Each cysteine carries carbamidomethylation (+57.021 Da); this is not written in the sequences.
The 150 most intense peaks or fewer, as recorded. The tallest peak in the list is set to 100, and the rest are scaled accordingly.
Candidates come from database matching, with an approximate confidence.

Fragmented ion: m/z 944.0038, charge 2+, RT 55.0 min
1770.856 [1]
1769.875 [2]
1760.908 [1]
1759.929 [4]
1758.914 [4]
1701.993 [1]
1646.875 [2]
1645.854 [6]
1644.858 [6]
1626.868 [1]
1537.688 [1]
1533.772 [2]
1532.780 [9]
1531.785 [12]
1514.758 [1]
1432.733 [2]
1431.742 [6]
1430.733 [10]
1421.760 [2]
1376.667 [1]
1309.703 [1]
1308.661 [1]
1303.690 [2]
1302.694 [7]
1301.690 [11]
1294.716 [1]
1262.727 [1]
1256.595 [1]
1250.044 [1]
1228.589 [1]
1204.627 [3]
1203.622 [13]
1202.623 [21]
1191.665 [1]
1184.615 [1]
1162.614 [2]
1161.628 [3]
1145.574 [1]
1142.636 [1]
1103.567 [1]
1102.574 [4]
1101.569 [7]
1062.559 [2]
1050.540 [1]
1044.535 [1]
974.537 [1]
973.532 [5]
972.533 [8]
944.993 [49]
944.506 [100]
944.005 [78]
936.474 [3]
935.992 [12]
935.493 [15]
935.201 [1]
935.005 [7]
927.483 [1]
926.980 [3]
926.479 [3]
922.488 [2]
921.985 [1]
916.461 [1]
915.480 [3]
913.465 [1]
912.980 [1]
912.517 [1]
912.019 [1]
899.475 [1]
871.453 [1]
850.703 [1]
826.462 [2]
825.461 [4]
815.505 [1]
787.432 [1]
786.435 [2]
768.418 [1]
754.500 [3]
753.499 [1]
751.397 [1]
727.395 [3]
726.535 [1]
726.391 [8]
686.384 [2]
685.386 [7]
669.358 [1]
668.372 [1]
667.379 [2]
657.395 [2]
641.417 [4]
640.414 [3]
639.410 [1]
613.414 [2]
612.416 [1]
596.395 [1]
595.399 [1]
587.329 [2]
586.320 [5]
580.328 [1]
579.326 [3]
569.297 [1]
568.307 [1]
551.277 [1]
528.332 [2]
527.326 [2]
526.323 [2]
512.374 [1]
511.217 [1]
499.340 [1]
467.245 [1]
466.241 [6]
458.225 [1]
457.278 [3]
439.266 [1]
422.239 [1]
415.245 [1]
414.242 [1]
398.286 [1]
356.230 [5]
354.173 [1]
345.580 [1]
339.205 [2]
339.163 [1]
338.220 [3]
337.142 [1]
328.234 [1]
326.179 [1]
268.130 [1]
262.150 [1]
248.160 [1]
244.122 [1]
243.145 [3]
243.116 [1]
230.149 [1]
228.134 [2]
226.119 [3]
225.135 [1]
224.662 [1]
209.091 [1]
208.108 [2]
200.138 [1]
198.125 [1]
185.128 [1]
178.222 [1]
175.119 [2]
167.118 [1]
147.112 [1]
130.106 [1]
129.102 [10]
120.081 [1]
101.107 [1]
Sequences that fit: {"KNLTEVTEFVFLGFSR": "high, 99%"}
Mods: none
Chemical formula: C88H135N21O25
Mass error: -0.4 ppm
Observed mass: 1885.993 Da
Residues the ladder does not order: G13-F14
Annotated peaks: 101.107 -> a1, 120.081 -> imm(F), 175.119 -> y1, 200.138 -> internal-NL-CO, 225.135 -> b2-H2O, 226.119 -> b2-NH3, 228.134 -> internal-NL, 243.145 -> b2, 262.150 -> y2, 328.234 -> a3, 338.220 -> b3-H2O, 339.205 -> b3-NH3, 356.230 -> b3, 439.266 -> b4-H2O, 457.278 -> b4, 458.225 -> internal-NLTE, 466.241 -> y4, 467.245 -> y4 13C, 568.307 -> b5-H2O, 569.297 -> b5-NH3, 579.326 -> y5, 580.328 -> y5 13C, 586.320 -> b5, 657.395 -> a6, 667.379 -> b6-H2O, 668.372 -> b6-NH3, 685.386 -> b6, 686.384 -> b6 13C, 726.391 -> y6, 727.395 -> y6 13C, 768.418 -> b7-H2O, 786.435 -> b7, 787.432 -> b7 13C, 825.461 -> y7, 826.462 -> y7 13C, 871.453 -> y15-NH3²⁺, 915.480 -> b8, 935.005 -> p-H2O²⁺, 935.493 -> p-NH3²⁺, 935.992 -> p-NH3²⁺ 13C, 944.005 -> p²⁺, 944.506 -> p²⁺ 13C, 972.533 -> y8, 973.532 -> y8 13C, 974.537 -> y8 13C2, 1044.535 -> b9-H2O, 1062.559 -> b9, 1101.569 -> y9, 1102.574 -> y9 13C, 1103.567 -> y9 13C2, 1161.628 -> b10, 1184.615 -> y10-H2O, 1202.623 -> y10, 1203.622 -> y10 13C, 1204.627 -> y10 13C2, 1301.690 -> y11, 1302.694 -> y11 13C, 1303.690 -> y11 13C2, 1421.760 -> b12, 1430.733 -> y12, 1431.742 -> y12 13C, 1514.758 -> y13-NH3, 1531.785 -> y13, 1532.780 -> y13 13C, 1533.772 -> y13 13C2, 1626.868 -> y14-H2O, 1644.858 -> y14, 1645.854 -> y14 13C, 1758.914 -> y15, 1759.929 -> y15 13C

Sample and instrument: Frag. method: HCD. No biological sample was used; the peptides were synthesised.